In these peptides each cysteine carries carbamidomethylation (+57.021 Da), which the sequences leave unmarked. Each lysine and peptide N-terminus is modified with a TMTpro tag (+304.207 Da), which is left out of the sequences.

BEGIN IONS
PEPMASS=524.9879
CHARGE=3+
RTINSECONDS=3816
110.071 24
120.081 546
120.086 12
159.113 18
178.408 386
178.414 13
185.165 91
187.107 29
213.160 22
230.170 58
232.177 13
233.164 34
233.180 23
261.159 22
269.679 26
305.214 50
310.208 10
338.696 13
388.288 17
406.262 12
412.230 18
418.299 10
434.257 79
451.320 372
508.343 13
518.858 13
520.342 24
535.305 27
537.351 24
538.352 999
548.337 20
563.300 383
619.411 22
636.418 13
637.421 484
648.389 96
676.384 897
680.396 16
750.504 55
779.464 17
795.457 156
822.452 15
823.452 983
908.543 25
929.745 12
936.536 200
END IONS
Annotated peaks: 451.320 y1, 538.352 y2, 269.679 y2++, 637.421 y3, 750.504 y4, 434.257 b1, 563.300 b2, 676.384 b3, 823.452 b4, 936.536 b5, 520.342 y2-H2O, 619.411 y3-H2O, 310.208 y3-H2O++, 406.262 a1, 535.305 a2, 648.389 a3, 795.457 a4, 908.543 a5, 159.113 int. VS-CO, 185.165 int. IV-CO, 187.107 int. VS, 213.160 int. IV, 233.164 int. LF-CO, 261.159 int. LF, 120.081 imm F, 305.214 tag ion
Likeliest peptide: EELFIVSK (prob. 0.99)
Mods: only the fixed ones
Calculated monoisotopic mass: 1571.9420 Da
Error: -0.1 ppm
Matched intensity: 89%
From protein: Aldo-keto reductase family 1 member B1 (AKR1B1, P15121)
Location: 71-78
Organism: Homo sapiens

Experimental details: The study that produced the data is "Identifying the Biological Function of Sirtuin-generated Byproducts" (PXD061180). The sample was obtained from Homo sapiens. Experimental condition: strain: HCT116; material: cell lysate; extract: soluble fraction after 48-58 °C heat gradient; multiplexed treatments: water control, O-acetyl-ADP-ribose, ADP-ribose, nicotinamide, NAD, AMP (1 mM each). Proteolytic enzyme: trypsin. Note that the data were acquired on Orbitrap Fusion Lumos with HCD fragmentation.